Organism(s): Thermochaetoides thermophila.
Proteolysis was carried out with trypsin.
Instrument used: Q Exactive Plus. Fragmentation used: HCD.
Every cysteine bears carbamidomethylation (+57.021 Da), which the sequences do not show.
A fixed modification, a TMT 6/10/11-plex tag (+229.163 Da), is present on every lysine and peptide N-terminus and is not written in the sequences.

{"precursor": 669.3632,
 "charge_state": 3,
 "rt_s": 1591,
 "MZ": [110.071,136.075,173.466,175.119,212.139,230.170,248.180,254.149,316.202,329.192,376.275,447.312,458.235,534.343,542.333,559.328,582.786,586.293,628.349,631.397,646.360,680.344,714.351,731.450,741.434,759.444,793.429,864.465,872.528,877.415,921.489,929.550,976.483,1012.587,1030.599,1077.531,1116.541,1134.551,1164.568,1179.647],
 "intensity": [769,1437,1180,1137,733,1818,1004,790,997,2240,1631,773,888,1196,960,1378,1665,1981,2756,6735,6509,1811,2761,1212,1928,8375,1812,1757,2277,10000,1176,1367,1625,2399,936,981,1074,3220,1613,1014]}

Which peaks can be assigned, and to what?
175.119 → y_1
329.192 → y_3
458.235 → y_4
586.293 → y_5
714.351 → y_6
877.415 → y_7
976.483 → y_8
1077.531 → y_9
1134.551 → y_10
559.328 → b_3
646.360 → b_4
759.444 → b_5
872.528 → b_6
929.550 → b_7
1030.599 → b_8
1116.541 → y_10-H2O
628.349 → b_4-H2O
741.434 → b_5-H2O
1012.587 → b_8-H2O
731.450 → a_5
136.075 → imm(Y)
230.170 → intact tag

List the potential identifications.
ETVSILGTVYQQEGPR, probability 0.99

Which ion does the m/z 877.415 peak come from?
The ion at m/z 877.415 is y_7, corresponding to the last 7 residues (YQQEGPR), charge 1+.

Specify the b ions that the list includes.
b3, b4, b5, b6, b7 and b8.